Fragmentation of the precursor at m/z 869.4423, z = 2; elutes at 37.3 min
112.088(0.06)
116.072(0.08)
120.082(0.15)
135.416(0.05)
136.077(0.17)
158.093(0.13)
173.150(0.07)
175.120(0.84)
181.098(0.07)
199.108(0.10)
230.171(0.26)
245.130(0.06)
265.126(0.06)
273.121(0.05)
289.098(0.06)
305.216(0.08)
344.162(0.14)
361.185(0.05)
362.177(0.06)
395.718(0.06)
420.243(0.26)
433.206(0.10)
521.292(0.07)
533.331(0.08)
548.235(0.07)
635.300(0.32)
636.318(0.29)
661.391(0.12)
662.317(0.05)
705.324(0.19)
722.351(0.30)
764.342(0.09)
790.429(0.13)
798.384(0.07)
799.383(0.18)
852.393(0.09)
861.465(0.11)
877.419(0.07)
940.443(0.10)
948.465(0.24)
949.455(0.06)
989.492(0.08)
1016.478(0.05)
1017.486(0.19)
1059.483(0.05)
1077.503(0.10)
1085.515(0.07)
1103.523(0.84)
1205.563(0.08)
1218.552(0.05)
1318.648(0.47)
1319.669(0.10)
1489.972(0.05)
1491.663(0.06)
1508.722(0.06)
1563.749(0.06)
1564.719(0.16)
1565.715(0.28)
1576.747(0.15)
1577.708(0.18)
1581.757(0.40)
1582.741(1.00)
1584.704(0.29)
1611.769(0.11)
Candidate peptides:
1. [TMTpro]-DIQEALEAC[Carbamidomethyl]QTR (confident)
PTMs: a TMTpro tag on the N-terminus and carbamidomethylation on C9
Mass error: +0.7 ppm
Matched intensity: 31%
Bond coverage: 8 of 11
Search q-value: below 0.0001
From protein: Transmembrane and coiled-coil domains protein 1 (Tmcc1, Q69ZZ6)
Residues: 543-554
Neutral mass: 1736.870 Da
Order taken from the database: A8-T11
Explained peaks:
* 175.120 = y1
* 1318.648 = y11
* 635.300 = y5
* 420.243 = b1
* 948.465 = y8
* 158.093 = y1-17
* 790.429 = b4
* 661.391 = b3
* 861.465 = b5
* 1077.503 = y9
* 764.342 = y6
* 305.216 = intact tag
* 533.331 = b2
* 1205.563 = y10
* 877.419 = y7
* 112.088 = Imm-R-17
* 1563.749 = b11
* 1059.483 = y9-18

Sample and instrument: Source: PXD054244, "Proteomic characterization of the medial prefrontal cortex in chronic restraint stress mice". Origin (species): Mus musculus. The sample: material: medial prefrontal cortex. Enzyme: trypsin. Instrument = Orbitrap Fusion Lumos.